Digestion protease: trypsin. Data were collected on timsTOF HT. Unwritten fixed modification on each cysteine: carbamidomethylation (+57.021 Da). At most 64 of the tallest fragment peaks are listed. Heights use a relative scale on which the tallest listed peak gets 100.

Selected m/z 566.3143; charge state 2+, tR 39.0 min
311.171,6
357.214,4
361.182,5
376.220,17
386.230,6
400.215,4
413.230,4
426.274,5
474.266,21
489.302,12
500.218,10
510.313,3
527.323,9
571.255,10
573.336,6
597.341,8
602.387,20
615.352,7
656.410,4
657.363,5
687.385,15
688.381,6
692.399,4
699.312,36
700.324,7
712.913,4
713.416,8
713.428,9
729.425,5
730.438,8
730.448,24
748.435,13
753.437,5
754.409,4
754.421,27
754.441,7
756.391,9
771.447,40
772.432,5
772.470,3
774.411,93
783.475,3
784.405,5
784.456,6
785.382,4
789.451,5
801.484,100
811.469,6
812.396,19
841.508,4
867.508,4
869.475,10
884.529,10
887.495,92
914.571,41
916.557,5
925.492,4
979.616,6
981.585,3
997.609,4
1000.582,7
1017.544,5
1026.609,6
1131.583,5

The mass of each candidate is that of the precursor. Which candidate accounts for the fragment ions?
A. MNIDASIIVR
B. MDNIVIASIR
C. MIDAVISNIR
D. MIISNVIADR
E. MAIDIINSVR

(D)

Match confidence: confident
What each peak is: y3 (361.182) | y4 (474.266) | y5 (573.336) | y6 (687.385) | b7-18 (753.437) | b7-17 (754.421) | y7-18 (756.391) | b7 (771.447) | y7 (774.411) | y8-18 (869.475) | y8 (887.495) | y9 (1000.582)
Likely co-fragmented peptide: NTIAQILTQK, charge 2, m/z 565.33; its peaks: y3 (376.220) | y4 (489.302) | y5 (602.387) | y6 (730.448) | b7 (754.441) | y7 (801.484) | y8 (914.571)